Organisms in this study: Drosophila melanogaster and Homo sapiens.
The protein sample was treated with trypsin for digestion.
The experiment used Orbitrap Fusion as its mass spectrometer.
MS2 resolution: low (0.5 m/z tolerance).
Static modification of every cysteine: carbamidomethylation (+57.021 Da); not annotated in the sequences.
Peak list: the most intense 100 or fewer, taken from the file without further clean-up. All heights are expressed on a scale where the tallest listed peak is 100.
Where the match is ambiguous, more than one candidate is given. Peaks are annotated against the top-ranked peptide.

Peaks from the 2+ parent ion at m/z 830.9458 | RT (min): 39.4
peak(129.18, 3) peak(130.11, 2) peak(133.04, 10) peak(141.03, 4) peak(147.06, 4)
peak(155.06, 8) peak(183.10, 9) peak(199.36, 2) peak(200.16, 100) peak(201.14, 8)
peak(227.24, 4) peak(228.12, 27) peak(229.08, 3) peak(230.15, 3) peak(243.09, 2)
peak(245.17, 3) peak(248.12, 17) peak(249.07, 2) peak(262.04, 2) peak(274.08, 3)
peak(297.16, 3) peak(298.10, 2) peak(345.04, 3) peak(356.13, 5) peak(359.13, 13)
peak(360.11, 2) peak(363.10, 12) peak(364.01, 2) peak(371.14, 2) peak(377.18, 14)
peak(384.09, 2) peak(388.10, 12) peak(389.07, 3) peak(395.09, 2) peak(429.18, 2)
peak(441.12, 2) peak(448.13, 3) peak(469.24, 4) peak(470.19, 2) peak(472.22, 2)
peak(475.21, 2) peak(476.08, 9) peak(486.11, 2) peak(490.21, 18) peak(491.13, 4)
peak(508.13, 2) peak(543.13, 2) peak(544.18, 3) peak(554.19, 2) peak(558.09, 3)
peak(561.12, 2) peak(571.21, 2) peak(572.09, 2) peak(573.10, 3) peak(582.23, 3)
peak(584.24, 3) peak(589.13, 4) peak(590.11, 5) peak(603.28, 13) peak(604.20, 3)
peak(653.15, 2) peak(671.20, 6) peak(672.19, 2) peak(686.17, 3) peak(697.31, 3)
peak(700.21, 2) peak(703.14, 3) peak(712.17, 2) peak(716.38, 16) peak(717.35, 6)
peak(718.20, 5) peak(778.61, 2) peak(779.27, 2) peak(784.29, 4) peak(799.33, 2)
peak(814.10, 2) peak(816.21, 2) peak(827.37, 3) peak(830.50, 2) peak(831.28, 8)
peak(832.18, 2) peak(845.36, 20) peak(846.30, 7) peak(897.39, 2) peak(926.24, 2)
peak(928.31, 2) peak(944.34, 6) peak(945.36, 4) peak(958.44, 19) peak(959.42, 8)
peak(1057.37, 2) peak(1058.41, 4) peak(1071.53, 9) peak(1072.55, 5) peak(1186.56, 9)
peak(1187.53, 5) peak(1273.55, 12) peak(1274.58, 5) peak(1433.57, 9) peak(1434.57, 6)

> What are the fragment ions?
y1 (147.06); a2 (200.16); b2 (228.12); y2 (248.12); y3-H2O (359.13); b3-NH3 (371.14); y3 (377.18); b3 (388.10); b3 13C (389.07); y4-H2O (472.22); y4 (490.21); y4 13C (491.13); b5-NH3 (573.10); b5 (590.11); y5 (603.28); y5 13C (604.20); b6-NH3 (686.17); b6 (703.14); y6 (716.38); b7-NH3 (799.33); b7 (816.21); y7-H2O (827.37); y7 (845.36); y7 13C (846.30); b8-NH3 (928.31); y8 (958.44); y8 13C (959.42); b9 (1058.41); y9 (1071.53); y9 13C (1072.55); y10 (1186.56); y10 13C (1187.53); y11 (1273.55); y11 13C (1274.58); y12 (1433.57); y12 13C (1434.57)

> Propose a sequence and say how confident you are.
{"NICSDLLELLIETK": "confident, 99%"}

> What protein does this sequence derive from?
ATP-dependent RNA helicase bel (bel, Q9VHP0, Drosophila melanogaster), residues 669 to 682; it is shared, with other genes numbering 1.